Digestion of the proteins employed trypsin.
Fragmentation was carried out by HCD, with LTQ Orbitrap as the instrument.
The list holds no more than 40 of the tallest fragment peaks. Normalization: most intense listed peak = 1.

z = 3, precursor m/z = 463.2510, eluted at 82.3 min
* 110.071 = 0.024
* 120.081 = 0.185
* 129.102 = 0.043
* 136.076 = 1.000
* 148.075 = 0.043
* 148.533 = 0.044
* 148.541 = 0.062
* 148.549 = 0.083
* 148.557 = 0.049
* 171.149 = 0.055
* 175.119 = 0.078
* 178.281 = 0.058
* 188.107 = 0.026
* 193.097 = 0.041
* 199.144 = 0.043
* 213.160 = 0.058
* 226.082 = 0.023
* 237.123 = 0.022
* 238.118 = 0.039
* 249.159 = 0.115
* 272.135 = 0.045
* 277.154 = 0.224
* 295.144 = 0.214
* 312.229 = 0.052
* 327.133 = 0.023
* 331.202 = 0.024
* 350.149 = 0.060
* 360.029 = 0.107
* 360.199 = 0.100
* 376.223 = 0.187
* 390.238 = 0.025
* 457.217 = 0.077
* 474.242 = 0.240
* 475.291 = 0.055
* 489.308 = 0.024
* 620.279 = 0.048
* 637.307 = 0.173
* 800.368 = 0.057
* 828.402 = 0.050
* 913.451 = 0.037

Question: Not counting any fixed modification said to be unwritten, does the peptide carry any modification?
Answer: None to report.

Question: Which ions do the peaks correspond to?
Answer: 175.119 y1 +R, 360.199 y3 +AN, 474.242 y4 +N, 637.307 y5 +Y, 800.368 y6 +Y, 913.451 y7 +L, 277.154 b2 +YL, 376.223 b3 +V, 475.291 b4 +V, 272.135 y2-NH3, 457.217 y4-NH3, 620.279 y5-NH3, 249.159 a2, 171.149 internal VV-CO, 199.144 internal VV, 213.160 internal LV, 312.229 internal LVV, 327.133 internal YY, 136.076 immonium Y

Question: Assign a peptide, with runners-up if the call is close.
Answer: YLVVLYYNANR
Estimated confidence: 99%

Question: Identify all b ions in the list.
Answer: b2, b3 and b4.

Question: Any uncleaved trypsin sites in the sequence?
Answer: No, none.

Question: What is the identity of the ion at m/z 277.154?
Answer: Peak at m/z 277.154, assigned b2: the first 2 residues (YL), charge 1+.

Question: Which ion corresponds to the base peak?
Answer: Ion immonium Y is the peak at m/z 136.076: the immonium ion of tyrosine.